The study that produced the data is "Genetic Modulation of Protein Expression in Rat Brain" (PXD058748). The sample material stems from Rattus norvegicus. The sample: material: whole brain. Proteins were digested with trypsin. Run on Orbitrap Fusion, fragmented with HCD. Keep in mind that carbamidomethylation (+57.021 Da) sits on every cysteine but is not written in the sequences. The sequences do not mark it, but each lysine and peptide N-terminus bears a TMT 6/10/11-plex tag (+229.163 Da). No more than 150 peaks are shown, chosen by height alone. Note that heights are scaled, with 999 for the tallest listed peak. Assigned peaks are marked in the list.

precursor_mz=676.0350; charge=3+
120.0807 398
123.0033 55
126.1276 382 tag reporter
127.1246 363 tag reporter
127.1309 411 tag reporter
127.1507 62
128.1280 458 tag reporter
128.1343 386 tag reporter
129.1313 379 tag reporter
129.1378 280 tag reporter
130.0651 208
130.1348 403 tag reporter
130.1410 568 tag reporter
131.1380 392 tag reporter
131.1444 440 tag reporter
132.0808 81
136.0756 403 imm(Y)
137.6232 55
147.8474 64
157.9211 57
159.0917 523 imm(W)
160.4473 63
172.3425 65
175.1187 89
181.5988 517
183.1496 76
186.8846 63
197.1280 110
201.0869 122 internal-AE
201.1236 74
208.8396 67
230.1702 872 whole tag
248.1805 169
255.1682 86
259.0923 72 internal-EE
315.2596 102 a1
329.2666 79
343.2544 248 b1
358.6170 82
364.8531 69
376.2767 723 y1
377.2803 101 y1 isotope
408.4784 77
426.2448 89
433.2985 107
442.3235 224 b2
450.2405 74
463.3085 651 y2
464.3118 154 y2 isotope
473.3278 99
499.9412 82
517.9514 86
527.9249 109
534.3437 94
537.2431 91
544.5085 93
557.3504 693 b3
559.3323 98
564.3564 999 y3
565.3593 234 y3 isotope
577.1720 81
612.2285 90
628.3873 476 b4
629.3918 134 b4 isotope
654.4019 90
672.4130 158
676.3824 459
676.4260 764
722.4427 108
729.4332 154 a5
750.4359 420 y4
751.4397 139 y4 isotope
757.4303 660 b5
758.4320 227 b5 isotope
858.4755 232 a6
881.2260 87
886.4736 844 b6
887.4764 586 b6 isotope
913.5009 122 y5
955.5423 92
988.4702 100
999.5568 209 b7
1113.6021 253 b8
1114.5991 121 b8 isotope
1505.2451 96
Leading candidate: LVDAEELNYWTSK
Estimated confidence: 0.99
Modifications: only the fixed ones; Formula: C87[13C]8H146N18[15N]2O28; Matched intensity: 72%; Cleavages seen: 12 of 12; Protein: Long-chain-fatty-acid--CoA ligase 6 (Acsl6, P33124); Location: 491-503; Protein's organism: Rattus norvegicus; Measured neutral mass: 2025.083 Da; Stretches of unproven order: none